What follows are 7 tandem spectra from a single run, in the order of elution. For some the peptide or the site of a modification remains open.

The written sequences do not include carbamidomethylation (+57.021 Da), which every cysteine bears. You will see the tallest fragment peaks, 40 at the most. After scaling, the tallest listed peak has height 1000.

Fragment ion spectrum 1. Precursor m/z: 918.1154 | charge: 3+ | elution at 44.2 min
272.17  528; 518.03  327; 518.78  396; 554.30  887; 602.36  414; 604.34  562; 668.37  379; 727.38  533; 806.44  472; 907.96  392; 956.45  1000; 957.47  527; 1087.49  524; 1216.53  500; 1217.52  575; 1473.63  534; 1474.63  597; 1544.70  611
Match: RKPAPAADTQAVAGAEEMGGDAQAGQPR as its M+2 isotope
Conf.: strong
Close rivals: n/a
Source protein: Pseudouridine synthase (Rmet_2034, Q1LLR3)
What each peak is:
mz,ion
272.17,y2
518.78,b10^2
554.30,b11^2
727.38,y7
956.45,y10
1087.49,y11
1216.53,y12
1217.52,y12 M+1
1473.63,y15
1474.63,y15 M+1
1544.70,y16

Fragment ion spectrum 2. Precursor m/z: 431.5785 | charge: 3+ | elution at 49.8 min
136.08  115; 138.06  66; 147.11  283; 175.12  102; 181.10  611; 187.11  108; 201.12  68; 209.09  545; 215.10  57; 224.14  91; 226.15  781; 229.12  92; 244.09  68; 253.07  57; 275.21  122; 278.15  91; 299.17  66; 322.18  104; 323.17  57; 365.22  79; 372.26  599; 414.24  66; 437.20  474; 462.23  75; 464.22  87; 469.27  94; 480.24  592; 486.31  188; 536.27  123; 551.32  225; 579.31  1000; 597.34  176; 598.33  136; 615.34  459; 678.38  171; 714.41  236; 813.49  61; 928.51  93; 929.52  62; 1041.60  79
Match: AT[Dehydrated]PLDVVENPKK
Conf.: strong
Close rivals: n/a
Error: +0.1 ppm
Source protein: DL-methionine transporter subunit periplasmic-binding component of ABC superfamily (metQ, Q1LQF4)
What each peak is:
mz,ion
147.11,y1
181.10,internal T[Dehydrated]P
187.11,internal DV-CO
201.12,internal LD-CO
215.10,internal DV
224.14,a3
226.15,internal PK
229.12,internal LD
244.09,internal EN
275.21,y2
299.17,y5-H2O^2
365.22,b4
372.26,y3
462.23,b5-H2O
469.27,y4-NH3
480.24,b5
486.31,y4
551.32,a6
579.31,b6
597.34,y5-H2O
615.34,y5
678.38,b7
714.41,y6
813.49,y7
928.51,y8
1041.60,y9

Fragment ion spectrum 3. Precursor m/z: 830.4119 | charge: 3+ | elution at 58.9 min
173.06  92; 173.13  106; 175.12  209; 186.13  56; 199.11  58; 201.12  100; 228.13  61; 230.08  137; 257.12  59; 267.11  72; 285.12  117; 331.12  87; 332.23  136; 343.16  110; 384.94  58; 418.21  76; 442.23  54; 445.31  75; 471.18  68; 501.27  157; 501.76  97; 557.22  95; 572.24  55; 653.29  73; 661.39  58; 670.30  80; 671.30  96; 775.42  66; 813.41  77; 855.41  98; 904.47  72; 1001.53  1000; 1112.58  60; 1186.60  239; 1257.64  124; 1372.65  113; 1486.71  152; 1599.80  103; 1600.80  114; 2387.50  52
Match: GN[Deamidated]GTGTTVTVLNDAGQPENSEIGKK as its M+1 isotope
Conf.: strong
Close rivals: n/a
Source protein: Lipoprotein (Rmet_1069, Q1LPH1)
What each peak is:
mz,ion
173.06,b2
173.13,internal TV-CO
201.12,internal TV
228.13,internal LN
230.08,b3
257.12,internal AGQ
331.12,b4
332.23,y3
343.16,internal LND
442.23,internal VLND
445.31,y4
471.18,b6-H2O
501.27,y9^2
557.22,internal PENSE
572.24,b7-H2O
661.39,y6
670.30,internal PENSEI
671.30,b8-H2O
775.42,y7
904.47,y8
1001.53,y9
1186.60,y11
1257.64,y12
1372.65,y13
1486.71,y14
1599.80,y15
1600.80,y15 M+1

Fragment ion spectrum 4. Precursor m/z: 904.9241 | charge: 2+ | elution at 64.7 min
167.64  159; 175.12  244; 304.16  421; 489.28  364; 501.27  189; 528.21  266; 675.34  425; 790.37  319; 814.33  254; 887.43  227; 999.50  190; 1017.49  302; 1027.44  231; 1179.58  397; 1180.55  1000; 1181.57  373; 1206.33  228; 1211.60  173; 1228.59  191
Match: DGNTQIYQVN[Deamidated]ADGSGLR
Conf.: strong
Close rivals: n/a
Error: -0.0 ppm
Source protein: Tol-Pal system protein TolB (tolB, Q1LJX8)
What each peak is:
mz,ion
175.12,y1
489.28,y5
675.34,y7
790.37,y8
999.50,y10-H2O
1017.49,y10
1180.55,y11

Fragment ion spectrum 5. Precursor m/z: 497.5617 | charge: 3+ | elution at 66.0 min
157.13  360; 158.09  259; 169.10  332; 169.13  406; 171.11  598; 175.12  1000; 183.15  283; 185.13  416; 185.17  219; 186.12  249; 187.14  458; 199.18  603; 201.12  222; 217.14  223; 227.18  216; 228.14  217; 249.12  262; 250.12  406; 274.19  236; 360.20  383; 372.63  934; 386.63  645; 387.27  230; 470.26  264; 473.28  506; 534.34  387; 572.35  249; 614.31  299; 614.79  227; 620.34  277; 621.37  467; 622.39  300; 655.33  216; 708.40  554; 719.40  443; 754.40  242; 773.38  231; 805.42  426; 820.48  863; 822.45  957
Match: GQQYQEFVLQGR, carrying a calcium ion in place of two protons (+37.947 Da) at an undetermined site
Conf.: weak
Close rivals: n/a
What each peak is:
mz,ion
158.09,a2
175.12,y1
360.20,y3
473.28,y4
572.35,y5

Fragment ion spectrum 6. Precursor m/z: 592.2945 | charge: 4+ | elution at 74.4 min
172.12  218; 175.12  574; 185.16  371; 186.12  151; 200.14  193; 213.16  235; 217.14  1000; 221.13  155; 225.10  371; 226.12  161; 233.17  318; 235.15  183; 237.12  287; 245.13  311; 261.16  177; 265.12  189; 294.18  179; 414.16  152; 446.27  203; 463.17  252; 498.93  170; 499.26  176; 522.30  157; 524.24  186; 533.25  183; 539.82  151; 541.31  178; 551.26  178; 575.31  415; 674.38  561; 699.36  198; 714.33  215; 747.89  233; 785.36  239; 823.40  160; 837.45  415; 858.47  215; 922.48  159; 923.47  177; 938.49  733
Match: SHPGATYASPGN[Deamidated]GSPQHLAGALFK
Conf.: moderate
Close rivals: n/a
What each peak is:
mz,ion
225.10,b2
294.18,y2
498.93,y15^3
499.26,y15^3 M+1
533.25,b6-H2O
541.31,y10^2
551.26,b6
699.36,y14^2
714.33,b7
747.89,y15^2
785.36,b8

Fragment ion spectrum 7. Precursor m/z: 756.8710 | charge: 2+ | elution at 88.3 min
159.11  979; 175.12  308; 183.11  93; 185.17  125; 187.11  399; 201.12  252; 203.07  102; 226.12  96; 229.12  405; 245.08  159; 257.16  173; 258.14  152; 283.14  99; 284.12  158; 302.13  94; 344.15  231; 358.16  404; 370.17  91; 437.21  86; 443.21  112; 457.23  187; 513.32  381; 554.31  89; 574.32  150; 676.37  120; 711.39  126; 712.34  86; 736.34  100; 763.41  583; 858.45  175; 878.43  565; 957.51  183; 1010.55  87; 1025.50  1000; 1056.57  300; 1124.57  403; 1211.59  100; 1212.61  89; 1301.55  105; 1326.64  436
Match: SVN[Deamidated]SVFDSYGPALR
Conf.: strong
Close rivals: n/a
Error: +1.2 ppm
Source protein: Probable nicotinate-nucleotide pyrophosphorylase [carboxylating] (nadC, Q1LJD0)
What each peak is:
mz,ion
159.11,a2
175.12,y1
187.11,b2
203.07,internal N[Deamidated]S
226.12,internal GPA
284.12,b3-H2O
302.13,b3
513.32,y5
676.37,y6
763.41,y7
878.43,y8
1025.50,y9
1124.57,y10
1211.59,y11
1326.64,y12

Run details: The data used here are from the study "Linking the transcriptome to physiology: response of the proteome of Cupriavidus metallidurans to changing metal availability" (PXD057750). Organism of origin: Cupriavidus metallidurans CH34. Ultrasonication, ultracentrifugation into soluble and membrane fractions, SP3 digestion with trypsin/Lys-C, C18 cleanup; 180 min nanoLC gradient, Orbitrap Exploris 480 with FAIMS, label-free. Sample details: medium: Tris-buffered mineral salt medium with sodium gluconate. Digestion was done with trypsin. These are HCD spectra acquired on Orbitrap Exploris 480.